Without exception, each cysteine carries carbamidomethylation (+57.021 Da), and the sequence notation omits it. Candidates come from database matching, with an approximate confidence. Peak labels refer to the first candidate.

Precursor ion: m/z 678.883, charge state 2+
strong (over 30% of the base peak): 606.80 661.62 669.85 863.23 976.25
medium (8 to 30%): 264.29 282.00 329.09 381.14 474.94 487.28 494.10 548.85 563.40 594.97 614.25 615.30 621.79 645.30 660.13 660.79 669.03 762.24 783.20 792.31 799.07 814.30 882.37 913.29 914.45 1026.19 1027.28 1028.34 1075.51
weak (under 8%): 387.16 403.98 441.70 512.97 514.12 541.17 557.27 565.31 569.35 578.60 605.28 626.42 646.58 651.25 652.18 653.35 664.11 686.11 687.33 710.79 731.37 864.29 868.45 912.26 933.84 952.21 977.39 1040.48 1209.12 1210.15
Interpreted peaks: 976.25 [y10], 863.23 [y9], 669.85 [parent-18^2], 606.80 [y12^2], 661.62 [y7], 494.10 [b5], 381.14 [b4], 282.00 [b3], 1075.51 [y11], 762.24 [y8], 594.97 [b6], 783.20 [b8], 487.28 [y5], 864.29 [y9 iso1], 977.39 [y10 iso1], 1040.48 [b11], 557.27 [y6-17]
Best candidate: SGHVITTSSVAGLK - very high, 99%
Molecular formula: C58H101N17O20
Monoisotopic mass: 1355.7409 Da
Protein's organism: Trichococcus patagoniensis
Precursor neutral mass: 1355.751 Da
Order not fixed by the main ion series: S1-G2, V10-A11, G12-K14

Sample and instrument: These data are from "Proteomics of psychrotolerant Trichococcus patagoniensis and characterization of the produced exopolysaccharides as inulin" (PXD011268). Sample from Trichococcus patagoniensis. The sample: strain: DSM 18806T; material: cells; treatment: growth at 0 °C; extract: French press lysate, in-gel tryptic digest; fraction: gel slice d. Digestion of the proteins employed trypsin. Data were collected with CID fragmentation on LTQ Orbitrap. Fragments were measured at unit resolution, so match them within 0.5 m/z.